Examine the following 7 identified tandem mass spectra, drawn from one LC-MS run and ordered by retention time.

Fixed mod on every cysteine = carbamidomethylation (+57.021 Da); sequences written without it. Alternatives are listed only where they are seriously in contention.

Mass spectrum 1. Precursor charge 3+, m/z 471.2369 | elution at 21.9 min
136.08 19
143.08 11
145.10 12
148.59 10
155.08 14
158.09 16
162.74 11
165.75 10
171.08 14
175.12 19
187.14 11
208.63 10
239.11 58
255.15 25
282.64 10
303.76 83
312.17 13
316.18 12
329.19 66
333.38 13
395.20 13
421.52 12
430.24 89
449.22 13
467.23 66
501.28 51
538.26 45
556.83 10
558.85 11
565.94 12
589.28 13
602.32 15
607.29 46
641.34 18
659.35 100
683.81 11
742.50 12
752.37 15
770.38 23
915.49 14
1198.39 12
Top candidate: HTLDASQGTATGPR, 99%
Precursor mass error: +2.6 ppm
Intensity explained: 65%
Fragment ions:
  659.35 y7
  430.24 y4
  329.19 y3
  467.23 b4
  239.11 b2
  501.28 y5
  607.29 b6-H2O
  538.26 b5
  255.15 y2-NH3
  770.38 y8-NH3
  175.12 y1
  641.34 y7-H2O
  158.09 y1-NH3
  602.32 y6
  155.08 internal-GP
  312.17 y3-NH3
  449.22 b4-H2O

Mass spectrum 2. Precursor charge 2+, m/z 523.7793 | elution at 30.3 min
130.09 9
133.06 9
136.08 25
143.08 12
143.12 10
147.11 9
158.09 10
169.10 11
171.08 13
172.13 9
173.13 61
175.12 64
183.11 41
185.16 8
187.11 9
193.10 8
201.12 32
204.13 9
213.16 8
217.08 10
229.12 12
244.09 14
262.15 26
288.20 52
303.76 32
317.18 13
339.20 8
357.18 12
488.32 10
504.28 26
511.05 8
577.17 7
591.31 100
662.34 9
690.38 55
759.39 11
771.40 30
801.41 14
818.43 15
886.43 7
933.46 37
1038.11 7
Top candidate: LDQVSSEIR, 99%
Precursor mass error: +3.5 ppm
Intensity explained: 54%
Fragment ions:
  591.31 y5
  175.12 y1
  690.38 y6
  288.20 y2
  933.46 y8
  201.12 a2
  504.28 y4
  818.43 y7
  801.41 y7-NH3
  244.09 internal-DQ
  357.18 b3
  229.12 b2
  169.10 internal-VS-H2O
  158.09 y1-NH3
  217.08 internal-SE
  187.11 internal-VS

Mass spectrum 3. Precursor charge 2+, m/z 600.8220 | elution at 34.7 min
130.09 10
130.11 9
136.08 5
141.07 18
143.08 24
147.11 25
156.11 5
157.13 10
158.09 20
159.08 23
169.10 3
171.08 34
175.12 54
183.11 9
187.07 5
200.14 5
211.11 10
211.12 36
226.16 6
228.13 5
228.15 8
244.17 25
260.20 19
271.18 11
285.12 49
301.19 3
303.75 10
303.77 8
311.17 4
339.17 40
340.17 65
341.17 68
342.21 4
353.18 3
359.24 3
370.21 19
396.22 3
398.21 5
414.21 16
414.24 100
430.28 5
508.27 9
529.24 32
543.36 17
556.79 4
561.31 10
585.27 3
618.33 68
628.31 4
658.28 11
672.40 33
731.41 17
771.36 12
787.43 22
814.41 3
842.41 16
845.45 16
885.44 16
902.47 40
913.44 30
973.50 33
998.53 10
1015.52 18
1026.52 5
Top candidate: ARADDELAALR, 99%
Precursor mass error: +3.0 ppm
Intensity explained: 36%
Fragment ions:
  175.12 y1
  902.47 y8
  211.12 b2-NH3
  973.50 y9
  672.40 y6
  529.24 b5
  913.44 b9
  787.43 y7
  158.09 y1-NH3
  543.36 y5
  414.21 b4
  885.44 y8-NH3
  842.41 b8
  771.36 b7
  658.28 b6
  271.18 y2-NH3
  998.53 a10
  228.15 b2
  430.28 y4
  1026.52 b10
  556.79 y10-NH3^2
  342.21 y3-NH3
  814.41 a8
  359.24 y3

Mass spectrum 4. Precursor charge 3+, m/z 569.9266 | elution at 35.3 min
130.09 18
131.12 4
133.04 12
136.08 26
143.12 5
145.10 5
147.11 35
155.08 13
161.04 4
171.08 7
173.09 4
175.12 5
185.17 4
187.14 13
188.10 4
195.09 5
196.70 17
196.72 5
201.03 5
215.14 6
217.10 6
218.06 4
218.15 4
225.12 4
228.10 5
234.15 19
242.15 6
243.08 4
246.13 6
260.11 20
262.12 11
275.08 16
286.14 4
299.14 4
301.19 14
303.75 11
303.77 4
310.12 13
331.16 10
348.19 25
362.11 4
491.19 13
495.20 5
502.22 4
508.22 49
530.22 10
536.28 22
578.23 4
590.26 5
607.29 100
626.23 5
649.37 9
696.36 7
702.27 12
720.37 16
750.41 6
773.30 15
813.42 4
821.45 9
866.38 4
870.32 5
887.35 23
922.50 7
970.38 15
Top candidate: FNMHGDANTIVCNSK, 99%
Precursor mass error: +4.4 ppm
Intensity explained: 64%
Fragment ions:
  607.29 y5
  508.22 y4
  147.11 y1
  348.19 y3
  887.35 b8
  260.11 internal-VC
  234.15 y2
  130.09 y1-NH3
  720.37 y6
  275.08 internal-CN
  773.30 b7
  970.38 b9-H2O
  187.14 internal-TI-CO
  491.19 y4-NH3
  310.12 internal-HGD
  133.04 imm(C(cam))
  702.27 b6
  262.12 b2
  331.16 y3-NH3
  530.22 b4
  215.14 internal-TI
  195.09 internal-HG
  870.32 b8-NH3
  590.26 y5-NH3
  502.22 a4
  362.11 internal-CNS
Looks chimeric with: GCTATLGNFAK (2+, m/z 570.28): b2 218.06, y2 218.15, y5 536.28, y6 649.37, y7 750.41, y8 821.45, y9 922.50

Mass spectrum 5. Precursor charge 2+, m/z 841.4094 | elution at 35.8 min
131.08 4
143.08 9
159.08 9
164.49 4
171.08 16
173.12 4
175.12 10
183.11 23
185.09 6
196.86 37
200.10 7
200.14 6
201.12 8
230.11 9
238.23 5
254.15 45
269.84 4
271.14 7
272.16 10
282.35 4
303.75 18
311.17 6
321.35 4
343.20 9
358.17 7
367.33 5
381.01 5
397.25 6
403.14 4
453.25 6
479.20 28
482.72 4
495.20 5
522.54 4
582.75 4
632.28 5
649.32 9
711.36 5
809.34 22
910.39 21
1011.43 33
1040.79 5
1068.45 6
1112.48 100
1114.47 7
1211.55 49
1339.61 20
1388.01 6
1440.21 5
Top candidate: LSAAQVTTTCAVGSCR, 99%
Precursor mass error: +7.1 ppm
Intensity explained: 71%
Fragment ions:
  1112.48 y10
  1211.55 y11
  254.15 b3-H2O
  1011.43 y9
  479.20 y4
  183.11 b2-H2O
  809.34 y7
  910.39 y8
  1339.61 y12
  272.16 b3
  175.12 y1
  159.08 internal-SA
  230.11 internal-SAA
  343.20 b4
  143.08 internal-AA
  649.32 y6
  201.12 b2
  200.10 internal-AQ
  271.14 internal-AAQ
  358.17 internal-SAAQ
  453.25 b5-H2O
  632.28 y6-NH3
  131.08 internal-SA-CO

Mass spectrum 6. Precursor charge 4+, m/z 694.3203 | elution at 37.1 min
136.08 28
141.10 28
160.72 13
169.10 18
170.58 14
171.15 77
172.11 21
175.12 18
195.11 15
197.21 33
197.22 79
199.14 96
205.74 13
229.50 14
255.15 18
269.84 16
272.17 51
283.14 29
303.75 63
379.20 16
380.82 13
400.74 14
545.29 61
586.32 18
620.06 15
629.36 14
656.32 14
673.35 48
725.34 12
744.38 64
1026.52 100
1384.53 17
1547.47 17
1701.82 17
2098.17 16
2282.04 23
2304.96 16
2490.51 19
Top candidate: VVAPPPSPCEDGSHSCAPGQAQCIPR, 90%
Precursor mass error: +5.4 ppm
Intensity explained: 56%
Fragment ions:
  1026.52 y9
  199.14 b2
  171.15 a2
  744.38 y6
  545.29 y4
  272.17 y2
  673.35 y5
  283.14 internal-PGQ
  141.10 internal-AP-CO
  175.12 y1
  255.15 y2-NH3
  169.10 internal-AP
  379.20 internal-PPPS
  195.11 internal-PP
  656.32 y5-NH3

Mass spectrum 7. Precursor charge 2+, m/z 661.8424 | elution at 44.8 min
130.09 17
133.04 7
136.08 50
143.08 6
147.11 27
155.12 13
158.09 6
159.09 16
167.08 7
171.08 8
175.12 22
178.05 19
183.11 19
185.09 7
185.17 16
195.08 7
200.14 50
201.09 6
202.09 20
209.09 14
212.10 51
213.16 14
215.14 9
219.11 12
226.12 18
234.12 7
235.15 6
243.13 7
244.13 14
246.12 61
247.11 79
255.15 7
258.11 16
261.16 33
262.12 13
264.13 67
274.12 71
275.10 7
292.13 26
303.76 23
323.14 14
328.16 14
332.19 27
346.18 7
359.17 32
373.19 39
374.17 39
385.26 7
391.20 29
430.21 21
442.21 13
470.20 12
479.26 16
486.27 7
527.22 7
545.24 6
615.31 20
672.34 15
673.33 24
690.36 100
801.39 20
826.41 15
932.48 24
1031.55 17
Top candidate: QYVIEPNFANK, 99%
Precursor mass error: +2.7 ppm
Intensity explained: 62%
Fragment ions:
  690.36 y6
  274.12 b2-H2O
  264.13 a2
  212.10 internal-PN
  136.08 imm(Y)
  373.19 b3-H2O
  374.17 b3-NH3
  261.16 y2
  359.17 internal-PNF
  391.20 b3
  332.19 y3
  147.11 y1
  292.13 b2
  932.48 y8
  673.33 y6-NH3
  430.21 internal-PNFA
  615.31 b5-H2O
  801.39 y7-H2O
  130.09 y1-NH3
  1031.55 y9
  479.26 y4
  185.17 internal-VI-CO
  826.41 b7-H2O
  244.13 y2-NH3
  213.16 internal-VI
  262.12 internal-NF
  219.11 internal-FA
  215.14 internal-IE-CO
  243.13 internal-IE
  486.27 b4-H2O
  234.12 internal-NF-CO
  275.10 b2-NH3

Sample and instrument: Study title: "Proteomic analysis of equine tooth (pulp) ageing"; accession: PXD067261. Organism(s): Equus caballus. Label-free proteomics of horse cheek tooth dental pulp to characterise protein changes with ageing and dental disease. Teeth came from mature adult, old healthy and diseased (apical infection) horses, with old healthy teeth as age-matched controls for disease. The protease here was trypsin. Mass spectrometer used: Q Exactive HF.